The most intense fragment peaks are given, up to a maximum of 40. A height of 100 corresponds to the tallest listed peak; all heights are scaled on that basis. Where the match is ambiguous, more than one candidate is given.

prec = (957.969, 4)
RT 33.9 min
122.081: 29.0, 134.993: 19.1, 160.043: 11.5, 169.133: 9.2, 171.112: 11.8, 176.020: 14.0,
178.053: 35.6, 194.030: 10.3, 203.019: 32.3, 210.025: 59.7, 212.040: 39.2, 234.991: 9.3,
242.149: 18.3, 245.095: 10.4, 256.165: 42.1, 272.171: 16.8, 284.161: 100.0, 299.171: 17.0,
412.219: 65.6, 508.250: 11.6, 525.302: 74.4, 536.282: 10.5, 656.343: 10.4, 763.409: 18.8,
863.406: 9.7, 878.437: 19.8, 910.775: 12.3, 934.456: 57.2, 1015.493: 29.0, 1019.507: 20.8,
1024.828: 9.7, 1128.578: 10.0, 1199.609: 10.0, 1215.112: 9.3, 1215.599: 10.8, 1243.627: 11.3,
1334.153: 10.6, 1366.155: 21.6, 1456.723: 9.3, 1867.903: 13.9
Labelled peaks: 171.112 = internal-GL; 242.149 = internal-LQ; 245.095 = internal-PM(+15.99); 256.165 = a_3; 272.171 = y_2; 284.161 = b_3; 299.171 = internal-GLQ; 412.219 = b_4; 508.250 = y_8++; 525.302 = b_5; 536.282 = y_4; 656.343 = b_6; 763.409 = y_6; 878.437 = y_7; 910.775 = y_23+++; 934.456 = y_15++; 1015.493 = y_8; 1019.507 = y_17++; 1024.828 = y_27+++; 1128.578 = y_9; 1199.609 = y_10; 1215.112 = y_20++; 1243.627 = y_21++; 1456.723 = y_12; 1867.903 = y_15
Top candidate: (+42.01)-AGLQLMTPASSPM(+15.99)GPFFGLPWQQEAIHDNIYTPR
Reliability: fairly confident
Other candidates: none in contention
Formula: C174H258N44O50S2; Calculated monoisotopic mass: 3827.8440 Da; Matched intensity: 66%; Protein: Endoribonuclease Dicer (Dicer1, Q8R418); Organism: Mus musculus; Neutral mass: 3827.847 Da; Order taken from the database: A1-L3, P8-S11, P12-M13, P15-F17, G18-L19, P20-Q22, Q23-E24, N29-I30, Y31-T32, P33-R34

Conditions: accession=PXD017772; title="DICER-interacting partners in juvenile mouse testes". Sample species: Mus musculus. The sample: material: testis lysate; time: 17-18 days postpartum; treatment: anti-DICER immunoprecipitation; extract: immunoprecipitate, on-bead trypsin digest. Digestion enzyme: trypsin. The instrument was Q Exactive HF-X, and the fragmentation method was HCD.